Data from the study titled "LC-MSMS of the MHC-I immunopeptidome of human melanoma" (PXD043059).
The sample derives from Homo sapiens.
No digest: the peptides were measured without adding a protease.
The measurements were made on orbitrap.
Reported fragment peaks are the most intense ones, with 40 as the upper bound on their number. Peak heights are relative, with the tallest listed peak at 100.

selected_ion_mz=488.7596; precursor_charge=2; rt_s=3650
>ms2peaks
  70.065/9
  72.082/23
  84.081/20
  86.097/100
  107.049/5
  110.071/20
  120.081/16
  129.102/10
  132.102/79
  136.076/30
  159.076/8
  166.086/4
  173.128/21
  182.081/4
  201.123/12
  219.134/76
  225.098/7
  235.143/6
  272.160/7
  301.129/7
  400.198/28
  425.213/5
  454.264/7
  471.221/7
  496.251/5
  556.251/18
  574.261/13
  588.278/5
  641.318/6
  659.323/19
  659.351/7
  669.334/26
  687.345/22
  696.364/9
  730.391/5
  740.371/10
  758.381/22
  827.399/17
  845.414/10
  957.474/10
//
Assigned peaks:
mz,ion
86.097,imm L/I
132.102,y(1)
219.134,y(2)
136.076,imm Y
400.198,b(3)
669.334,b(6)-H2O
72.082,imm V
758.381,b(7)
687.345,b(6)
110.071,imm H
556.251,b(5)-H2O
827.399,b(8)-H2O
574.261,b(5)
201.123,y(2)-H2O
740.371,b(7)-H2O
845.414,b(8)
696.364,y(7)-H2O
159.076,int(AS)
301.129,int(YH)
225.098,int(HS)
659.351,a(6)
272.160,y(3)-H2O
235.143,a(2)
425.213,int(HSSL)
730.391,a(7)
Assignment: VYHSSLASL, near certain, 99%
Modifications: none | Formula: C44H69N11O14 | Monoisotopic mass: 975.5025 Da | Share of listed intensity explained: 79% | Bond coverage: 5 of 8 | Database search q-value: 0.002 | Protein: BLOC-3 complex member HPS4 (HPS4, Q9NQG7) | Position in protein: 571-579 | Protein's organism: Homo sapiens | Precursor neutral mass: 975.505 Da